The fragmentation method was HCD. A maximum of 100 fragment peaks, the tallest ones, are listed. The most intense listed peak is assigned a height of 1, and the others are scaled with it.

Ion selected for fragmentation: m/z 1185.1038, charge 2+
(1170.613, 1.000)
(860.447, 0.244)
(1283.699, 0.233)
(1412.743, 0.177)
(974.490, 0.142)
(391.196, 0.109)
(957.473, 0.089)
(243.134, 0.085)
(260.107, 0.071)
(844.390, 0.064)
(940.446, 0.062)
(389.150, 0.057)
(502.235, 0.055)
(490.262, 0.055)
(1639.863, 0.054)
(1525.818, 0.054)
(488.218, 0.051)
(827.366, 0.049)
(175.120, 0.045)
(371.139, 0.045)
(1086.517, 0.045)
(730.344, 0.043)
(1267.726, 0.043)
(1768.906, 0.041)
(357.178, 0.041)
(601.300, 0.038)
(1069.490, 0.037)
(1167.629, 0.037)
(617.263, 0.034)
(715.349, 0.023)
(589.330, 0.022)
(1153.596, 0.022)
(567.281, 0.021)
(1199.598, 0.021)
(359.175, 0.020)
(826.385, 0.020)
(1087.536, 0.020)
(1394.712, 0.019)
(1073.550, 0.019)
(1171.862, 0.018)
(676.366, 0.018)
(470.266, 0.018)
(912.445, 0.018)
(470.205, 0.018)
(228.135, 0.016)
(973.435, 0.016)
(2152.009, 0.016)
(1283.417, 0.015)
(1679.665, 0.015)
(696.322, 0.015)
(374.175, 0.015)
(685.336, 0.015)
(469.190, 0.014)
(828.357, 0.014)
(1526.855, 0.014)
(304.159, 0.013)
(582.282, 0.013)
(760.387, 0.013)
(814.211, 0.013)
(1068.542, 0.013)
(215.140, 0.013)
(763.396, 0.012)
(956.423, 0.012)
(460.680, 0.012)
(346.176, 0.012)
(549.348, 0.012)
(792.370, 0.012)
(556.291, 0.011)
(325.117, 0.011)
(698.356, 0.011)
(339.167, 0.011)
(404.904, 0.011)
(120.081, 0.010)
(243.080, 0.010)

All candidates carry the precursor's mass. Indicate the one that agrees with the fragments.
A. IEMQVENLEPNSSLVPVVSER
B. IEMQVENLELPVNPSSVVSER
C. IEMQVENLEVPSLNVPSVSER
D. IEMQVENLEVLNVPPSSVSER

(B)
How many b and y ions match? 18 for A, 25 for B, 17 for C and 17 for D.

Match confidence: 99%
Fragment annotation:
- y1, 175.120
- a2, 215.140
- QV internal, 228.135
- b2, 243.134
- MQ internal, 260.107
- y2, 304.159
- QVE-18 internal, 339.167
- a3, 346.176
- QVE internal, 357.178
- MQV internal, 359.175
- EMQ-18 internal, 371.139
- b3, 374.175
- EMQ internal, 389.150
- y3, 391.196
- EMQV internal, 488.218
- y4, 490.262
- b4, 502.235
- y5, 589.330
- b5, 601.300
- y6, 676.366
- y13-17^2+, 698.356
- b6, 730.344
- y7, 763.396
- b7-18, 826.385
- b7-17, 827.366
- b7, 844.390
- y8, 860.447
- b8-17, 940.446
- b8, 957.473
- y9, 974.490
- b9-17, 1069.490
- y10, 1073.550
- b9, 1086.517
- y11-17, 1153.596
- y11, 1170.613
- b10, 1199.598
- y12, 1283.699
- y13-18, 1394.712
- y13, 1412.743
- y14, 1525.818
- y15, 1639.863
- y16, 1768.906